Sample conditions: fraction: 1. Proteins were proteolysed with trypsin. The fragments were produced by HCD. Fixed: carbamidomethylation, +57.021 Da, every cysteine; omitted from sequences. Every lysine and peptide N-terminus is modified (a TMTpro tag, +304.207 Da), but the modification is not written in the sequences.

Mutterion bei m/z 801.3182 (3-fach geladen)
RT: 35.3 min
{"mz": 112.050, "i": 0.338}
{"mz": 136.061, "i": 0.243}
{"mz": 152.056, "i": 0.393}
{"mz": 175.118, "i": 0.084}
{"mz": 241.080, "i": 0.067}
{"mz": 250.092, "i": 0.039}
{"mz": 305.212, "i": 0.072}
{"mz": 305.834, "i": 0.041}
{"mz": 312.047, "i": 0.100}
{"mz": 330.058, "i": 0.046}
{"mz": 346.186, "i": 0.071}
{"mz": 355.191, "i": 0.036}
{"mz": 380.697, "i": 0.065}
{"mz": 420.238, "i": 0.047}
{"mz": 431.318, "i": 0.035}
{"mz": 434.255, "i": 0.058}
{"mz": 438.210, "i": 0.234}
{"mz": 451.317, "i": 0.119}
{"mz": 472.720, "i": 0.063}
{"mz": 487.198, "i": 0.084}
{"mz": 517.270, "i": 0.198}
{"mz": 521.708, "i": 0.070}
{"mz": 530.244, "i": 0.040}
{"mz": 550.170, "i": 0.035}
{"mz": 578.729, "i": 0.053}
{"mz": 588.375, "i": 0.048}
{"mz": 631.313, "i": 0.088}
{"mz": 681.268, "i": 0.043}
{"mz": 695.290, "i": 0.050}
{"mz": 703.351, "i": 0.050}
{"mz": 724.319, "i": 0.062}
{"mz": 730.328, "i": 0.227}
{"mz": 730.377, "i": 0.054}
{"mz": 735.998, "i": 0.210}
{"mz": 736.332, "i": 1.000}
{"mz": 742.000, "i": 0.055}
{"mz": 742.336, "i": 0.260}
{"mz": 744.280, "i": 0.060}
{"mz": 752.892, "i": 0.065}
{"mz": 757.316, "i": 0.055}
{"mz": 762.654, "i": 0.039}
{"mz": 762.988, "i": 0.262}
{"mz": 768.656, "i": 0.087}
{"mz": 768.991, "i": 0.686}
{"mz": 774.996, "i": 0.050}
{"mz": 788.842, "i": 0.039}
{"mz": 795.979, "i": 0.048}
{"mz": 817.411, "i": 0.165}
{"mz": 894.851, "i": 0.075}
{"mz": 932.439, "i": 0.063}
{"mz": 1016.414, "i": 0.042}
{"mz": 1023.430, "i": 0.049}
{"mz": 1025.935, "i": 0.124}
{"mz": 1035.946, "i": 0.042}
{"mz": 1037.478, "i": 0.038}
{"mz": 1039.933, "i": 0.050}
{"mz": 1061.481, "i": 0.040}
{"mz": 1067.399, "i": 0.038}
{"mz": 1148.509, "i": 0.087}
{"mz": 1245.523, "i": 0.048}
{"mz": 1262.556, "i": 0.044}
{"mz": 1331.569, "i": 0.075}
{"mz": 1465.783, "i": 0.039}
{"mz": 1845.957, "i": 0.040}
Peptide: DRDS[+79.9663]DS[+79.9663]NSEDSVNPSSAR (confidence 99%)
Modifications: phosphorylation on S4 and phosphorylation on S6; Formula: C80[13C]7H143N27[15N]2O46P2; Theoretical neutral mass: 2400.9393 Da; Mass error: -2.7 ppm; Backbone bonds with an ion: 12 of 17; Precursor neutral mass: 2400.933 Da; Residues the ladder does not order: R2-D3, S4-D5, P14-A17
Assignments:
175.118,y1
305.212,tag ion
346.186,b3++
380.697,b4-H3PO4++
420.238,b1
438.210,b5-H3PO4++
487.198,b5++
517.270,y5
521.708,b6-H3PO4++
578.729,b7-H3PO4++
631.313,y6
730.377,y7
744.280,b10-H3PO4++
768.656,p-H3PO4+++
817.411,y8
932.439,y9
1061.481,y10
1148.509,y11
1245.523,y12-NH3
1262.556,y12
1331.569,y13-H3PO4